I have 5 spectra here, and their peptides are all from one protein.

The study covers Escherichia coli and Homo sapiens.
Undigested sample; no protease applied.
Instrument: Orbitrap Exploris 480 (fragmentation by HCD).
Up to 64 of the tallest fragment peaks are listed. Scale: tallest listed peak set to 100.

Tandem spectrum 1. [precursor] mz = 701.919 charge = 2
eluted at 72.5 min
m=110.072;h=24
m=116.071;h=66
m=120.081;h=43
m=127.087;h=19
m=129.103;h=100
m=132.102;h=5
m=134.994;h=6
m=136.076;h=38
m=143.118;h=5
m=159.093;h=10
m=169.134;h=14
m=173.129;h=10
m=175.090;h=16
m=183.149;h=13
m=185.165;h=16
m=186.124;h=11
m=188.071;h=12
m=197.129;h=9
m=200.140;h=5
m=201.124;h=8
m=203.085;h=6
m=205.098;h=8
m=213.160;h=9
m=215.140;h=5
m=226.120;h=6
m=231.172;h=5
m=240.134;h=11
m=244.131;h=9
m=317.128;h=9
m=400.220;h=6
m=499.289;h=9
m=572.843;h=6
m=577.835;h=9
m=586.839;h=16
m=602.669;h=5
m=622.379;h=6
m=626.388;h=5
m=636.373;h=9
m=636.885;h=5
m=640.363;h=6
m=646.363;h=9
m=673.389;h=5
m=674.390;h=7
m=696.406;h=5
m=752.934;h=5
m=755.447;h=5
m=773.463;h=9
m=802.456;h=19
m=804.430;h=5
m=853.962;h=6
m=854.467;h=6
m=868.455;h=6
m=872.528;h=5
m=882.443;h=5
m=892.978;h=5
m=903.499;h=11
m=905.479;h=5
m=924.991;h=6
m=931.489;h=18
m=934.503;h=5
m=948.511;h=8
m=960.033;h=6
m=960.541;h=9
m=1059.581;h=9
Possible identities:
  KDGVVFGVEKLVL	confident
Annotated peaks:
m=110.072;h=24 ?
m=116.071;h=66 ?
m=120.081;h=43 immonium F
m=127.087;h=19 ?
m=129.103;h=100 ?
m=132.102;h=5 y1
m=134.994;h=6 ?
m=136.076;h=38 ?
m=143.118;h=5 ?
m=159.093;h=10 ?
m=169.134;h=14 ?
m=173.129;h=10 ?
m=175.090;h=16 ?
m=183.149;h=13 ?
m=185.165;h=16 ?
m=186.124;h=11 ?
m=188.071;h=12 ?
m=197.129;h=9 ?
m=200.140;h=5 ?
m=201.124;h=8 ?
m=203.085;h=6 ?
m=205.098;h=8 ?
m=213.160;h=9 y2-H2O
m=215.140;h=5 ?
m=226.120;h=6 b2-H2O
m=231.172;h=5 y2
m=240.134;h=11 ?
m=244.131;h=9 b2
m=317.128;h=9 ?
m=400.220;h=6 b4
m=499.289;h=9 b5
m=572.843;h=6 ?
m=577.835;h=9 b11-H2O 2+
m=586.839;h=16 b11 2+
m=602.669;h=5 ?
m=622.379;h=6 ?
m=626.388;h=5 ?
m=636.373;h=9 b12 2+
m=636.885;h=5 ?
m=640.363;h=6 ?
m=646.363;h=9 b6
m=673.389;h=5 ?
m=674.390;h=7 ?
m=696.406;h=5 ?
m=752.934;h=5 ?
m=755.447;h=5 ?
m=773.463;h=9 ?
m=802.456;h=19 b8
m=804.430;h=5 ?
m=853.962;h=6 ?
m=854.467;h=6 ?
m=868.455;h=6 ?
m=872.528;h=5 ?
m=882.443;h=5 ?
m=892.978;h=5 ?
m=903.499;h=11 a9
m=905.479;h=5 ?
m=924.991;h=6 ?
m=931.489;h=18 b9
m=934.503;h=5 ?
m=948.511;h=8 ?
m=960.033;h=6 ?
m=960.541;h=9 ?
m=1059.581;h=9 b10

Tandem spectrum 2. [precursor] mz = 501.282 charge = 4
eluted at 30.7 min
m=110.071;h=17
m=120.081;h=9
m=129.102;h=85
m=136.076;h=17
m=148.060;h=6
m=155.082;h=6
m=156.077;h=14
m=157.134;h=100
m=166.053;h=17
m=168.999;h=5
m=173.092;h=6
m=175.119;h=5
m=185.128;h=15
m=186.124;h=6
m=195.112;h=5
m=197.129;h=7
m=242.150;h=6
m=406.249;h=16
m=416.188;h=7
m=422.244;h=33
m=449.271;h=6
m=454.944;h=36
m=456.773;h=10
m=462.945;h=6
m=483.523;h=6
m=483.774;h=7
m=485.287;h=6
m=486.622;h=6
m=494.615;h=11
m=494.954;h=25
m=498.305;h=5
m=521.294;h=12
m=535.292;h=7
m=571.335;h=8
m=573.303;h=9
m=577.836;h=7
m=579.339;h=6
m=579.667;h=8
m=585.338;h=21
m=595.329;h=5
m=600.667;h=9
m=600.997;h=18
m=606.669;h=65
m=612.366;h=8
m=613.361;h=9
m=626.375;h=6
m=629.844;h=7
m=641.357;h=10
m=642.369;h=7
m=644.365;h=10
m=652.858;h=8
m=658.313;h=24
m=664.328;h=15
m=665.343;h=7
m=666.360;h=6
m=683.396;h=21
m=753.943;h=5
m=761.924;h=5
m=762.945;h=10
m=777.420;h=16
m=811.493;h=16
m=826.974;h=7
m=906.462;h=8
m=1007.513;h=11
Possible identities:
  AIGKARQAAKTEIEKLQM(+15.99)	confident
Annotated peaks:
m=110.071;h=17 ?
m=120.081;h=9 ?
m=129.102;h=85 ?
m=136.076;h=17 ?
m=148.060;h=6 ?
m=155.082;h=6 ?
m=156.077;h=14 ?
m=157.134;h=100 a2
m=166.053;h=17 y1
m=168.999;h=5 ?
m=173.092;h=6 ?
m=175.119;h=5 ?
m=185.128;h=15 b2
m=186.124;h=6 ?
m=195.112;h=5 ?
m=197.129;h=7 ?
m=242.150;h=6 b3
m=406.249;h=16 ?
m=416.188;h=7 ?
m=422.244;h=33 ?
m=449.271;h=6 ?
m=454.944;h=36 ?
m=456.773;h=10 ?
m=462.945;h=6 ?
m=483.523;h=6 y17 4+
m=483.774;h=7 y17 4+ iso1
m=485.287;h=6 prec-CH4SO 4+
m=486.622;h=6 ?
m=494.615;h=11 ?
m=494.954;h=25 ?
m=498.305;h=5 b10 2+
m=521.294;h=12 ?
m=535.292;h=7 y4
m=571.335;h=8 ?
m=573.303;h=9 ?
m=577.836;h=7 ?
m=579.339;h=6 ?
m=579.667;h=8 ?
m=585.338;h=21 ?
m=595.329;h=5 ?
m=600.667;h=9 ?
m=600.997;h=18 ?
m=606.669;h=65 y16 3+
m=612.366;h=8 ?
m=613.361;h=9 b12 2+
m=626.375;h=6 ?
m=629.844;h=7 ?
m=641.357;h=10 ?
m=642.369;h=7 ?
m=644.365;h=10 y17 3+
m=652.858;h=8 ?
m=658.313;h=24 ?
m=664.328;h=15 y5
m=665.343;h=7 ?
m=666.360;h=6 ?
m=683.396;h=21 ?
m=753.943;h=5 ?
m=761.924;h=5 ?
m=762.945;h=10 ?
m=777.420;h=16 y6
m=811.493;h=16 ?
m=826.974;h=7 ?
m=906.462;h=8 y7
m=1007.513;h=11 y8

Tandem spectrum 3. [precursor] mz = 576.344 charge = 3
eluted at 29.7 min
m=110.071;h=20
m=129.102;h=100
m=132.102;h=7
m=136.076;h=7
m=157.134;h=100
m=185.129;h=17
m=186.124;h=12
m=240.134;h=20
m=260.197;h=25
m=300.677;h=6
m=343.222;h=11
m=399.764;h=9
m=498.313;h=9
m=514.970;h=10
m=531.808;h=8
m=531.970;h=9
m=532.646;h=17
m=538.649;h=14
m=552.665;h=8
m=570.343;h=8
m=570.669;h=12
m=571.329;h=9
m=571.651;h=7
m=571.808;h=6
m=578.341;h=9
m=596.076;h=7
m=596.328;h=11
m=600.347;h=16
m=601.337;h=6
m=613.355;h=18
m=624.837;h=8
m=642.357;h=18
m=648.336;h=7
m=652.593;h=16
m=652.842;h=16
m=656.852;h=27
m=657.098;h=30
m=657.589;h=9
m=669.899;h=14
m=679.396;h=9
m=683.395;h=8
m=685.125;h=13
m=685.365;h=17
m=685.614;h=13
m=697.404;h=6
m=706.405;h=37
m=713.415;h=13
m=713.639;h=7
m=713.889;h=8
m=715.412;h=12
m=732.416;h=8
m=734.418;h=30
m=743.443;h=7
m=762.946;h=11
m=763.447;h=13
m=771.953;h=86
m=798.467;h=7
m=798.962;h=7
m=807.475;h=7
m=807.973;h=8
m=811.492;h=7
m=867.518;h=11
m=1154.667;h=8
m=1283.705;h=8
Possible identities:
  AIGKARQAAKTEIEKL	confident
Annotated peaks:
m=110.071;h=20 ?
m=129.102;h=100 ?
m=132.102;h=7 y1
m=136.076;h=7 ?
m=157.134;h=100 a2
m=185.129;h=17 b2
m=186.124;h=12 ?
m=240.134;h=20 ?
m=260.197;h=25 y2
m=300.677;h=6 ?
m=343.222;h=11 ?
m=399.764;h=9 ?
m=498.313;h=9 b10 2+
m=514.970;h=10 y14 3+
m=531.808;h=8 ?
m=531.970;h=9 ?
m=532.646;h=17 ?
m=538.649;h=14 ?
m=552.665;h=8 y15 3+
m=570.343;h=8 prec-H2O 3+
m=570.669;h=12 prec-NH3 3+
m=571.329;h=9 ?
m=571.651;h=7 ?
m=571.808;h=6 ?
m=578.341;h=9 ?
m=596.076;h=7 ?
m=596.328;h=11 ?
m=600.347;h=16 ?
m=601.337;h=6 ?
m=613.355;h=18 b12 2+
m=624.837;h=8 ?
m=642.357;h=18 ?
m=648.336;h=7 ?
m=652.593;h=16 ?
m=652.842;h=16 ?
m=656.852;h=27 ?
m=657.098;h=30 ?
m=657.589;h=9 ?
m=669.899;h=14 b13 2+
m=679.396;h=9 y12 2+
m=683.395;h=8 ?
m=685.125;h=13 ?
m=685.365;h=17 ?
m=685.614;h=13 ?
m=697.404;h=6 ?
m=706.405;h=37 ?
m=713.415;h=13 ?
m=713.639;h=7 ?
m=713.889;h=8 ?
m=715.412;h=12 ?
m=732.416;h=8 y6
m=734.418;h=30 b14 2+
m=743.443;h=7 y13 2+
m=762.946;h=11 y14-H2O 2+
m=763.447;h=13 y14-NH3 2+
m=771.953;h=86 y14 2+
m=798.467;h=7 b15 2+
m=798.962;h=7 b15 2+ iso1
m=807.475;h=7 ?
m=807.973;h=8 ?
m=811.492;h=7 ?
m=867.518;h=11 b9
m=1154.667;h=8 ?
m=1283.705;h=8 ?

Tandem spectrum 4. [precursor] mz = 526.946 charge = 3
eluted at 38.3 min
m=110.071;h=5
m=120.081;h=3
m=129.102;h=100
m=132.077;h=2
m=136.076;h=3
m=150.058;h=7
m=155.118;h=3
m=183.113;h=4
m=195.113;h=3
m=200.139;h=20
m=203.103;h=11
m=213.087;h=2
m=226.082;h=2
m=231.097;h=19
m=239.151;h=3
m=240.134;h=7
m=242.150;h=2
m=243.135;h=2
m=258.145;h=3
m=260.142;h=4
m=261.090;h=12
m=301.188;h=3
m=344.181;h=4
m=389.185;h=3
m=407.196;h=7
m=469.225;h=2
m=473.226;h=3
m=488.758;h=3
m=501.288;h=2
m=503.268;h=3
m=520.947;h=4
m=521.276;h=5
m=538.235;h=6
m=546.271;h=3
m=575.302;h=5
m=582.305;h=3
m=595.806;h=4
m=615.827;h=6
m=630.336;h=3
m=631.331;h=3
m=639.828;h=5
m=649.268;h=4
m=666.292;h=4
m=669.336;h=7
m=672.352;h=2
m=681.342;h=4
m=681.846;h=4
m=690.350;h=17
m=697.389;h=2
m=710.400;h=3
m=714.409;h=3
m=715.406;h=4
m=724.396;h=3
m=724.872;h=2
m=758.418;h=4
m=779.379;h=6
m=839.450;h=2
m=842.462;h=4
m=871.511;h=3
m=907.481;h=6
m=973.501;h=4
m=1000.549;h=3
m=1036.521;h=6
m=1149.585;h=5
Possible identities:
  AKTEIEKLQMKEM	confident
Annotated peaks:
m=110.071;h=5 ?
m=120.081;h=3 ?
m=129.102;h=100 ?
m=132.077;h=2 ?
m=136.076;h=3 ?
m=150.058;h=7 y1
m=155.118;h=3 ?
m=183.113;h=4 b2-NH3
m=195.113;h=3 ?
m=200.139;h=20 b2
m=203.103;h=11 ?
m=213.087;h=2 ?
m=226.082;h=2 ?
m=231.097;h=19 ?
m=239.151;h=3 ?
m=240.134;h=7 ?
m=242.150;h=2 ?
m=243.135;h=2 ?
m=258.145;h=3 ?
m=260.142;h=4 ?
m=261.090;h=12 y2-H2O
m=301.188;h=3 b3
m=344.181;h=4 internal TEI
m=389.185;h=3 y3-H2O
m=407.196;h=7 y3
m=469.225;h=2 ?
m=473.226;h=3 internal TEIE
m=488.758;h=3 ?
m=501.288;h=2 internal KLQM
m=503.268;h=3 y12 3+
m=520.947;h=4 prec-H2O 3+
m=521.276;h=5 prec-NH3 3+
m=538.235;h=6 y4
m=546.271;h=3 ?
m=575.302;h=5 y9 2+
m=582.305;h=3 ?
m=595.806;h=4 ?
m=615.827;h=6 ?
m=630.336;h=3 ?
m=631.331;h=3 ?
m=639.828;h=5 y10 2+
m=649.268;h=4 y5-NH3
m=666.292;h=4 y5
m=669.336;h=7 ?
m=672.352;h=2 b6
m=681.342;h=4 y11-H2O 2+
m=681.846;h=4 y11-NH3 2+
m=690.350;h=17 y11 2+
m=697.389;h=2 ?
m=710.400;h=3 ?
m=714.409;h=3 ?
m=715.406;h=4 ?
m=724.396;h=3 ?
m=724.872;h=2 ?
m=758.418;h=4 ?
m=779.379;h=6 y6
m=839.450;h=2 ?
m=842.462;h=4 ?
m=871.511;h=3 ?
m=907.481;h=6 y7
m=973.501;h=4 ?
m=1000.549;h=3 ?
m=1036.521;h=6 y8
m=1149.585;h=5 y9

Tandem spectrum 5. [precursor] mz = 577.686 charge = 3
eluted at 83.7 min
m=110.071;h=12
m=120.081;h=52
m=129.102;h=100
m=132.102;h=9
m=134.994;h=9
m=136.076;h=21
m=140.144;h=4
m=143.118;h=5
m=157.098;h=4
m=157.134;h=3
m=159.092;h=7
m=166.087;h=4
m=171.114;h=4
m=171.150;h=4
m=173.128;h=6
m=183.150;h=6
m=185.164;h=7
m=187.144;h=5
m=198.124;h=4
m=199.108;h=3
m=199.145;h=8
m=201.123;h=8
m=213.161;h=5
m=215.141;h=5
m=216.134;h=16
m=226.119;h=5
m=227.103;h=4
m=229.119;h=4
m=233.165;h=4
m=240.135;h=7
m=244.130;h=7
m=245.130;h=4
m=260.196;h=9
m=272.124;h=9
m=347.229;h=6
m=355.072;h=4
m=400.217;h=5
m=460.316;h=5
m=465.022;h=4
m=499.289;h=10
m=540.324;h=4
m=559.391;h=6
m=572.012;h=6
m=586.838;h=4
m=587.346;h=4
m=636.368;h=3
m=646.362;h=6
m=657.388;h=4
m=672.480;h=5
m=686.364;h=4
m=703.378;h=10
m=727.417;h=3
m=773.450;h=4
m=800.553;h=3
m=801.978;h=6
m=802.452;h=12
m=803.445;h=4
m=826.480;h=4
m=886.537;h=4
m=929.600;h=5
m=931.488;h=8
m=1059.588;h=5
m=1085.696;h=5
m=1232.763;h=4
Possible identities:
  KDGVVFGVEKLVLSKL	confident
Annotated peaks:
m=110.071;h=12 ?
m=120.081;h=52 immonium F
m=129.102;h=100 internal GV-CO
m=132.102;h=9 y1
m=134.994;h=9 ?
m=136.076;h=21 ?
m=140.144;h=4 ?
m=143.118;h=5 ?
m=157.098;h=4 internal GV
m=157.134;h=3 ?
m=159.092;h=7 ?
m=166.087;h=4 ?
m=171.114;h=4 ?
m=171.150;h=4 internal VV-CO
m=173.128;h=6 internal LS-CO
m=183.150;h=6 ?
m=185.164;h=7 internal LV-CO
m=187.144;h=5 ?
m=198.124;h=4 ?
m=199.108;h=3 ?
m=199.145;h=8 internal VV
m=201.123;h=8 internal LS
m=213.161;h=5 internal LV
m=215.141;h=5 ?
m=216.134;h=16 a2
m=226.119;h=5 b2-H2O
m=227.103;h=4 b2-NH3
m=229.119;h=4 internal VE
m=233.165;h=4 ?
m=240.135;h=7 ?
m=244.130;h=7 b2
m=245.130;h=4 ?
m=260.196;h=9 y2
m=272.124;h=9 internal DGV
m=347.229;h=6 y3
m=355.072;h=4 ?
m=400.217;h=5 b4
m=460.316;h=5 y4
m=465.022;h=4 ?
m=499.289;h=10 b5
m=540.324;h=4 ?
m=559.391;h=6 y5
m=572.012;h=6 prec-NH3 3+
m=586.838;h=4 b11 2+
m=587.346;h=4 ?
m=636.368;h=3 b12 2+
m=646.362;h=6 b6
m=657.388;h=4 ?
m=672.480;h=5 ?
m=686.364;h=4 b7-NH3
m=703.378;h=10 b7
m=727.417;h=3 b14-H2O 2+
m=773.450;h=4 ?
m=800.553;h=3 y7
m=801.978;h=6 y15 2+
m=802.452;h=12 b8
m=803.445;h=4 ?
m=826.480;h=4 ?
m=886.537;h=4 ?
m=929.600;h=5 y8
m=931.488;h=8 b9
m=1059.588;h=5 b10
m=1085.696;h=5 y10
m=1232.763;h=4 y11

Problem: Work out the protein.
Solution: Proteasome subunit alpha type-3 (PSMA3, P25788, Homo sapiens).

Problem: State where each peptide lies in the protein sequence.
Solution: KDGVVFGVEKLVL (43-55), KDGVVFGVEKLVLSKL (43-58), AIGKARQAAKTEIEKL (165-180), AIGKARQAAKTEIEKLQM (165-182), AKTEIEKLQMKEM (173-185).

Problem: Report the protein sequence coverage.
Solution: covered=37; length=255 residues; coverage=15%